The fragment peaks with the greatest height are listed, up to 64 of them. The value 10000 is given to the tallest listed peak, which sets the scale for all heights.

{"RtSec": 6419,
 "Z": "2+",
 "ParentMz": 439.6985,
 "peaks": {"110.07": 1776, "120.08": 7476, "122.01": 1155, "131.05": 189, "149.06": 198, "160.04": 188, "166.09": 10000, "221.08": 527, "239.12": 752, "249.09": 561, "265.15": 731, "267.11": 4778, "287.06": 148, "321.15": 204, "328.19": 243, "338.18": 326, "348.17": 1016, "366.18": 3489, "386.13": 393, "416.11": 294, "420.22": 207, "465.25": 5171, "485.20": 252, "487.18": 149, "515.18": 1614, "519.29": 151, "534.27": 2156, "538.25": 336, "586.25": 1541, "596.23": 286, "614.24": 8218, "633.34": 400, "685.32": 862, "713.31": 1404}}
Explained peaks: {"166.09": "y1", "614.24": "b5", "120.08": "imm F", "465.25": "b4", "267.11": "b2", "366.18": "b3", "110.07": "imm H", "586.25": "a5", "713.31": "b6", "348.17": "b3-H2O", "685.32": "a6", "239.12": "a2", "265.15": "y2", "338.18": "a3", "596.23": "b5-H2O", "328.19": "internal-EVV"}
Ranking:
1) HEVVC[Methylthio]VF (prob. 0.98)
Mods: methylthio (MMTS) blocking on C5
Molecular formula: C39H59N9O10S2
Precursor error: -0.2 ppm
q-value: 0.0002
Protein: Novel secreted protein 16 (nsp-16, G3C8V7)
Residues: 144-150
Precursor neutral mass: 877.382 Da
Stretches of unproven order: H1-E2

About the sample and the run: The material is from Heligmosomoides polygyrus bakeri. Recorded for this sample: material: excretory-secretory products; time: L4 stage (6 days post infection). Digested with trypsin. Spectra from LTQ Orbitrap Elite.